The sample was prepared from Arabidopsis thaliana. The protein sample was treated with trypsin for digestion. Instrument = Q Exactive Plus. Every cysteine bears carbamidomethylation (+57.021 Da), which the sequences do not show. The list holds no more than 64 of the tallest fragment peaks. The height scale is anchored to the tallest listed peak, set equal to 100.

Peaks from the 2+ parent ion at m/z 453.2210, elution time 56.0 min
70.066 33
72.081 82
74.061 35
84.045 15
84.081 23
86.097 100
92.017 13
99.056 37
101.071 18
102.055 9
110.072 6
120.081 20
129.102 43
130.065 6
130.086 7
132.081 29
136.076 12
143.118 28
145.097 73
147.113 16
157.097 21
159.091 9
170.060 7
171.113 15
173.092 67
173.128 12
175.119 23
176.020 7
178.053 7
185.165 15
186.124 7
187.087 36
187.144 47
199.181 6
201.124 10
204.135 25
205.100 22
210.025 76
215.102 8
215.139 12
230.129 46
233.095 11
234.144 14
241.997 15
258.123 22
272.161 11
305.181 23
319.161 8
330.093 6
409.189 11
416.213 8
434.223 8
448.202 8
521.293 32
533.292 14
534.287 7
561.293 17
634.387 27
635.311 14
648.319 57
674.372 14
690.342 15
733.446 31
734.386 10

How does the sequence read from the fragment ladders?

Given a precursor m/z of 453.2210 and a charge of 2+, the neutral mass equals 904.427 Da.

y-ion series, C-terminus onward, starting at 19.018 (water plus a proton):
y1 147.113: +128.095 = K
y2 204.135: +57.022 = G
y3 305.181: +101.046 = T
y4 434.223: +129.042 = E
y5 533.292: +99.069 = V
y6 648.319: +115.027 = D
Step from the last y ion to MH+: 257.12 = possibly A + W, or E + Q

These steps get as far as [257.12]DVETGK, leaving the gaps open.

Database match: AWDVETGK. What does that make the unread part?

- AW: calculated 257.116, observed 257.12
Calculated mass 904.429 Da; observed 904.427 Da.

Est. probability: 99%
Peaks accounted for:
147.113  y1
204.135  y2
305.181  y3
434.223  y4
533.292  y5
648.319  y6
258.123  b2
129.102  y1-18
130.086  y1-17
186.124  y2-18
416.213  y4-18
409.189  y7-17(2+)
230.129  a2
72.081  immonium V
74.061  immonium T
84.045  immonium E-18
84.081  immonium K-17
102.055  immonium E
159.091  immonium W